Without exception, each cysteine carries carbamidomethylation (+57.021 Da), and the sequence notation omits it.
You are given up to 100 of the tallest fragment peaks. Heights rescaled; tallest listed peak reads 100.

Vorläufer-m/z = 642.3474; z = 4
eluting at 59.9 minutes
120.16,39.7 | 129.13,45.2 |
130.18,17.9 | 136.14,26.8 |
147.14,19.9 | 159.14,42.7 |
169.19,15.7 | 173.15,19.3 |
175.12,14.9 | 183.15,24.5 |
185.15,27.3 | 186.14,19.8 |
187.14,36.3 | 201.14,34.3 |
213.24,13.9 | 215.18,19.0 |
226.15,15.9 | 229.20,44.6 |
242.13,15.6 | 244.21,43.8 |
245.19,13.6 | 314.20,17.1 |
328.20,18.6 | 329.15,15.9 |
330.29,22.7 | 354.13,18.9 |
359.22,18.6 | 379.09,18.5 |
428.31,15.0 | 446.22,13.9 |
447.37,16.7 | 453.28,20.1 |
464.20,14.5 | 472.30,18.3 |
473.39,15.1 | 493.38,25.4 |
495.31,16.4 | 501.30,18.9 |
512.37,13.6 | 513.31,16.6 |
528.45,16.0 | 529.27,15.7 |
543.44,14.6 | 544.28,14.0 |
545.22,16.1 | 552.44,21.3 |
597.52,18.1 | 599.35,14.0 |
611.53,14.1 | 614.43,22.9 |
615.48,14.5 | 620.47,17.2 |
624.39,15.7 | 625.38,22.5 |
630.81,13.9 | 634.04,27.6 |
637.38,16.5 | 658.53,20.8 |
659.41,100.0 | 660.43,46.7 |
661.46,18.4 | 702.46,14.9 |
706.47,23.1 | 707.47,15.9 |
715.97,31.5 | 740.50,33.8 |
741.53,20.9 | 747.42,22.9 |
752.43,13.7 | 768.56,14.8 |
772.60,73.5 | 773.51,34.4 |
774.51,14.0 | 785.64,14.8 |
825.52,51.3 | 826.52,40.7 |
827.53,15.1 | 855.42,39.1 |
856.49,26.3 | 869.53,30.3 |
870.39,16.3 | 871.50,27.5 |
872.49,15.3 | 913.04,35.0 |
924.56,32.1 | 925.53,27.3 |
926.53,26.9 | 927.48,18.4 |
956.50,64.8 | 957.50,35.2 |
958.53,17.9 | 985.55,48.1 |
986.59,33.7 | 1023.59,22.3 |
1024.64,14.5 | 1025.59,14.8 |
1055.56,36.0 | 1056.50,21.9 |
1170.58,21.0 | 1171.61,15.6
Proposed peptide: GDWIKPGAVVIDCGINVIPDATKK - near certain
Modifications: only the fixed ones
Calculated monoisotopic mass: 2565.3625 Da
Organism: Exaiptasia diaphana
Neutral mass: 2565.360 Da
Peak labels: 147.14 = y1; 447.37 = y4; 659.41 = y6; 330.29 = y6^2+; 985.55 = y9; 493.38 = y9^2+; 658.53 = y12^2+; 715.97 = y13^2+; 173.15 = b2; 359.22 = b3; 472.30 = b4; 825.52 = b8; 924.56 = b9; 1023.59 = b10; 512.37 = b10^2+; 706.47 = b13^2+; 129.13 = y1-H2O; 772.60 = y7 or y14^2+; 871.50 = y8 or y16^2+; 159.14 = imm. W; 660.43 = y6 isotope; 986.59 = y9 isotope; 1024.64 = b10 isotope

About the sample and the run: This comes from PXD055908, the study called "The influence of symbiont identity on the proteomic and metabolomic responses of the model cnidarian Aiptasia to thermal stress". Sample origin: Exaiptasia diaphana. Conditions of this sample: material: host tissue fraction (symbionts removed). Peptides were produced with trypsin as the protease. Measured on Orbitrap Fusion Lumos (HCD). MS2 resolution: low (0.5 m/z tolerance).